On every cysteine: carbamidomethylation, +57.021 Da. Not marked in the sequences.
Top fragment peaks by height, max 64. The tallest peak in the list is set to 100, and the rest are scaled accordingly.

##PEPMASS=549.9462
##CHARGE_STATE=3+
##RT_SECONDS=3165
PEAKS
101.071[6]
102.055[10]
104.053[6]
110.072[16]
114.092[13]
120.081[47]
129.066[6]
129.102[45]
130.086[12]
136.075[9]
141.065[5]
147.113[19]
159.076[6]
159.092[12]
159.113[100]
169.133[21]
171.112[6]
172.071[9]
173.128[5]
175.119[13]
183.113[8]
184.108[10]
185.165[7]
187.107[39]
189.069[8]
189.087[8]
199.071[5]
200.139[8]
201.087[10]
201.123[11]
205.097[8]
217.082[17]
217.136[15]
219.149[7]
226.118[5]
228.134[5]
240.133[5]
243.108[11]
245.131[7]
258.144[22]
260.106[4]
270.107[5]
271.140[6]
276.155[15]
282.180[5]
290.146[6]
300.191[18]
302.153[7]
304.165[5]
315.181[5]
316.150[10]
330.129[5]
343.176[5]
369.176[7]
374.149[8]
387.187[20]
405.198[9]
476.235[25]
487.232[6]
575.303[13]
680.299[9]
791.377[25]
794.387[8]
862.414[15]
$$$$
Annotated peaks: {"101.071": "int(GA-CO)", "102.055": "imm(E)", "104.053": "imm(M)", "129.066": "int(GA)", "129.102": "y1-H2O", "130.086": "y1-NH3", "141.065": "int(AS-H2O)", "147.113": "y1", "159.076": "int(AS)", "159.113": "a2", "171.112": "int(VA)", "187.107": "b2", "189.069": "int(MG)", "189.087": "int(SE-CO)", "199.071": "int(SE-H2O)", "200.139": "int(NI-CO)", "201.087": "int(AE)", "217.082": "int(SE)", "217.136": "int(LM-CO)", "228.134": "int(NI)", "243.108": "int(GAN)", "245.131": "int(LM)", "258.144": "y2-H2O", "260.106": "int(MGA)", "276.155": "y2", "282.180": "b3-H2O", "300.191": "b3", "302.153": "int(LMG)", "316.150": "int(SEV)", "330.129": "int(AEE)", "374.149": "int(MGAN)", "387.187": "y3-H2O", "405.198": "y3", "476.235": "y4", "575.303": "y5", "791.377": "y7", "862.414": "y8"}
Best candidate: SVLMGANIASEVAEEK
Reliability: high, 99%
Not ruled out: none in contention
Mods: none
Formula: C69H118N18O26S
Calculated mass: 1646.8185 Da
Share of listed intensity explained: 67%
Bond coverage: 9 of 15
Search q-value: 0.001
Taxon: Mus musculus
Precursor neutral mass: 1646.817 Da
Residues whose order the peaks leave open: S1-V2, M4-I8, S10-E11

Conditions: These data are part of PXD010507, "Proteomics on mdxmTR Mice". This sample is of Mus musculus origin. Label-free proteomics of skeletal muscle from mdxmTR mice, a Duchenne muscular dystrophy model lacking dystrophin and the telomerase RNA component. Recorded for this sample: strain: mdxmTR; material: skeletal muscle. Proteins were digested with trypsin. Spectra were acquired on Q Exactive.